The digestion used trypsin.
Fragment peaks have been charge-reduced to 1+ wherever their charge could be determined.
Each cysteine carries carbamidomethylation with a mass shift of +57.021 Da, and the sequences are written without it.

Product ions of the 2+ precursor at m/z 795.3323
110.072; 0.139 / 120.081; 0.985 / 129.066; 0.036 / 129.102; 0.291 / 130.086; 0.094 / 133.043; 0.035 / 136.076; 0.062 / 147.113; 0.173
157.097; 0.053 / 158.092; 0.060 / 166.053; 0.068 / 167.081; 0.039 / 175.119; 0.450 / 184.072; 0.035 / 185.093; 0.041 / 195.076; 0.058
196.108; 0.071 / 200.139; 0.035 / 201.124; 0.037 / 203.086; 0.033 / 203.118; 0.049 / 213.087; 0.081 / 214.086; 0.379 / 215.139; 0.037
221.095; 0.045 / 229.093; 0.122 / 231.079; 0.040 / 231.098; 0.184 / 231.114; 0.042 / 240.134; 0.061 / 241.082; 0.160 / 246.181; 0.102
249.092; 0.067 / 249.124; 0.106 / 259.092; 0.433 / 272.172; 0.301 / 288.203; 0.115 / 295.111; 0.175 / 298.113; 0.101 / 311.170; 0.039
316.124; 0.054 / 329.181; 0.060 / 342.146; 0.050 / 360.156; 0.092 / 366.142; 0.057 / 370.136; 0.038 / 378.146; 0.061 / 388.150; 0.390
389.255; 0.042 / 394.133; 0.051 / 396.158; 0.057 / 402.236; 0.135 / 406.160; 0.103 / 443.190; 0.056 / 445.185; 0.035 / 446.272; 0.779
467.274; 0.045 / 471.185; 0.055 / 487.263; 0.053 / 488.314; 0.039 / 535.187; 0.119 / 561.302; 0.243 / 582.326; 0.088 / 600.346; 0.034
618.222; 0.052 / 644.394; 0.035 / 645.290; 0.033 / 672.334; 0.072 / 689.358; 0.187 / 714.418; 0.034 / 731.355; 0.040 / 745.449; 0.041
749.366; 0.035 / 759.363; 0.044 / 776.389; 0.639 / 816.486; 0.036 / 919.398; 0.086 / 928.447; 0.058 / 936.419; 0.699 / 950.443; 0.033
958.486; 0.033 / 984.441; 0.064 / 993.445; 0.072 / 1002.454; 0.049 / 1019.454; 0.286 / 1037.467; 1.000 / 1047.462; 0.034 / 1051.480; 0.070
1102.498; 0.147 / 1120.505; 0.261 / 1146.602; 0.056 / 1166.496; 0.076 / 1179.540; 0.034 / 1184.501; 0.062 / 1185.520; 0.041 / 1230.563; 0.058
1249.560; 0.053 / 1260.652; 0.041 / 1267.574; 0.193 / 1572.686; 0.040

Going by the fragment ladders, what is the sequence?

Precursor m/z = 795.3323, charge = 2+, neutral mass = 1588.650 Da.

y ladder, starting at 19.018 for water plus a proton, read from the C-terminus:
y1 175.119: +156.101 = R
y2 288.203: +113.084 = L/I
y3 389.255: +101.052 = T
y4 446.272: +57.017 = G
y5 561.302: +115.030 = D
y6 689.358: +128.056 = Q
y7 776.389: +87.031 = S
y8 936.419: +160.030 = C(+57.02)
y9 1037.467: +101.048 = T
y10 1184.501: +147.034 = M(+15.99)
Delta mass, final y ion to intact peptide (MH+): 405.16 = a gap (residues unknown)

The b-ion series, read from the N-terminus, with a start of 1.007 (one proton):
b2 259.092: +258.085 = a gap consistent with E + E
b3 406.160: +147.068 = F

Partial sequence: {258.085}FM[+15.9949]TCSQDGTLR. I and L are not distinguished.

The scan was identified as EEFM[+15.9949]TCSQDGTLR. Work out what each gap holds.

258.085 Da is EE, whose residues add up to 258.085.
The peptide's calculated mass is 1588.650 Da.

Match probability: 99%
Annotated peaks: 175.119 y1 | 288.203 y2 | 389.255 y3 | 446.272 y4 | 561.302 y5 | 689.358 y6 | 776.389 y7 | 936.419 y8 | 1037.467 y9 | 1184.501 y10 | 259.092 b2 | 406.160 b3 | 158.092 y1-NH3 | 672.334 y6-NH3 | 759.363 y7-NH3 | 919.398 y8-NH3 | 1019.454 y9-H2O | 1120.505 y10-CH4SO | 1166.496 y10-H2O | 1267.574 y11-CH4SO | 241.082 b2-H2O | 388.150 b3-H2O | 535.187 b4-H2O | 231.098 a2 | 215.139 int. TL | 221.095 int. M[+15.9949]T-CO | 231.079 int. M[+15.9949]T-H2O | 249.092 int. M[+15.9949]T | 295.111 int. FM[+15.9949] | 378.146 int. FM[+15.9949]T-H2O | 396.158 int. FM[+15.9949]T | 120.081 F immonium | 133.043 C(cam) immonium